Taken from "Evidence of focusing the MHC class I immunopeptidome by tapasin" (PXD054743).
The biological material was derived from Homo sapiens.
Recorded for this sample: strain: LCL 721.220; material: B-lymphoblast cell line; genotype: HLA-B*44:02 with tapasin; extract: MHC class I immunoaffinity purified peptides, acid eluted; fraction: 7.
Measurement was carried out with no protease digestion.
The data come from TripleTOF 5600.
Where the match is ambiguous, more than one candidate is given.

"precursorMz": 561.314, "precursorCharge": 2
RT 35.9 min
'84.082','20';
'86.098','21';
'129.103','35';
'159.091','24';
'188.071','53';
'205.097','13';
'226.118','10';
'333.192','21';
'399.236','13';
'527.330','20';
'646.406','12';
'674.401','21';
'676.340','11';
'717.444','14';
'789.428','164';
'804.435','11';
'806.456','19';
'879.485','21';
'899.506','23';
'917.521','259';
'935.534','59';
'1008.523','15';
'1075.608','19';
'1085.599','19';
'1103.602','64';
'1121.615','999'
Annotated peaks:
1121.62 parent
917.52 b7
789.43 b6
159.09 imm(W)
899.51 b7-H2O
879.49 y6
674.40 b5
86.10 imm(L/I)
333.19 y2
527.33 b4
84.08 imm(K-NH3)
1008.52 y7
399.24 b3
205.10 y1
646.41 a5
Candidate peptides:
* IERKFDKW | very high, 99%
Theoretical neutral mass: 1120.6029 Da
Backbone bonds with an ion: 7 of 7
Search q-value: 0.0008
Precursor neutral mass: 1120.613 Da
Residues the ladder does not order: none